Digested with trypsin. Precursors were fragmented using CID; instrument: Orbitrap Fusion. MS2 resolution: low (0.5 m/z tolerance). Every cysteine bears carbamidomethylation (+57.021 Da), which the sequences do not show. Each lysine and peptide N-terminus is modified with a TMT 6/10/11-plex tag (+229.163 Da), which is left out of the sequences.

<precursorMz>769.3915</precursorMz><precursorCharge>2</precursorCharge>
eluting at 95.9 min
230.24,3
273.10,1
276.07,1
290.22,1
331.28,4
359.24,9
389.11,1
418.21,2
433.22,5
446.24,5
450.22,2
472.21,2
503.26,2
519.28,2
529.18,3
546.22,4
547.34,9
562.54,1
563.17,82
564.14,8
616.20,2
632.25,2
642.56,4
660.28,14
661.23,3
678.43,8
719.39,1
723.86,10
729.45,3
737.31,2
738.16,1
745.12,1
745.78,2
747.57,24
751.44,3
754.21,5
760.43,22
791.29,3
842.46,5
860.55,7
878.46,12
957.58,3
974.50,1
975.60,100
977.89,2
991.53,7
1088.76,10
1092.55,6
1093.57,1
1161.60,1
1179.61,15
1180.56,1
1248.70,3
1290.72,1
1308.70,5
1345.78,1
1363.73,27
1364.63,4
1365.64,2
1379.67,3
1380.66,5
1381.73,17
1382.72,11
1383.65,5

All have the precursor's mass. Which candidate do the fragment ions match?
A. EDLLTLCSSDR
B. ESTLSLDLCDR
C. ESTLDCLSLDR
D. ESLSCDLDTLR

The answer is B.

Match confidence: confident
Fragment annotation: 290.22 y2+, 331.28 a1+, 359.24 b1+, 433.22 y3-NH3+, 446.24 b2+, 450.22 y3+, 546.22 y4-NH3+, 547.34 b3+, 563.17 y4+, 564.14 y4+ iso1, 642.56 b4-H2O+, 660.28 y5-H2O+ or b4+, 678.43 y5+, 729.45 b5-H2O+, 747.57 b5+, 760.43 precursor-H2O++, 791.29 y6+, 842.46 b6-H2O+, 860.55 b6+, 878.46 y7+, 957.58 b7-H2O+, 975.60 b7+, 991.53 y8+, 1088.76 b8+, 1092.55 y9+, 1093.57 y9+ iso1, 1179.61 y10+, 1180.56 y10+ iso1, 1248.70 b9+, 1363.73 b10+, 1364.63 b10+ iso1